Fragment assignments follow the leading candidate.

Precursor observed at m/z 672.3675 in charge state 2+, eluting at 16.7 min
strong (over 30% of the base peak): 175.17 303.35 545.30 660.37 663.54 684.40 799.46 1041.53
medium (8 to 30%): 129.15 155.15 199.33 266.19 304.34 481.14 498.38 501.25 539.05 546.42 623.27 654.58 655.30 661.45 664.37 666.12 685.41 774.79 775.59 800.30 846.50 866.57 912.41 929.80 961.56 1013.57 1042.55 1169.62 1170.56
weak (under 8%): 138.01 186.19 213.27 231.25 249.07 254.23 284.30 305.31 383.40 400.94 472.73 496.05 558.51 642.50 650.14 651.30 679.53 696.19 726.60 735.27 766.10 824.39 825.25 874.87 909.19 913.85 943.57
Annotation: y1 (175.17), a2 (199.33), y2 (303.35), b3 (383.40), b4 (498.38), y4 (545.30), y4+i (546.42), y5-H2O (642.50), y5 (660.37), y5+i (661.45), precursor-H2O(2+) (663.54), b6 (684.40), b6+i (685.41), y6 (775.59), b7 (799.46), b7+i (800.30), y7 (846.50), b8 (912.41), y8-H2O (943.57), y8 (961.56), a9 (1013.57), b9 (1041.53), b9+i (1042.55), b10 (1169.62)
Call: LLRDADDLQ(+0.98)KR
Assignment confidence: confident
Mods: deamidation on Q9
Elemental formula: C56H98N18O20
Monoisotopic mass: 1342.7205 Da
Precursor mass error: -0.0 ppm
Explained intensity: 66%
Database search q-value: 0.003

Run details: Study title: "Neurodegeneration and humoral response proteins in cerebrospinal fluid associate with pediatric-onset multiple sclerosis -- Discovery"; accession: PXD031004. The sample was obtained from Homo sapiens. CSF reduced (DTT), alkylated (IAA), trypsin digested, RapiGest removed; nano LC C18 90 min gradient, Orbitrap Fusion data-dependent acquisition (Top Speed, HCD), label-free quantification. The sample: material: cerebrospinal fluid; time: first demyelinating attack. Protease used: trypsin. Recorded on Orbitrap Fusion. Fragment tolerance: 0.5 m/z.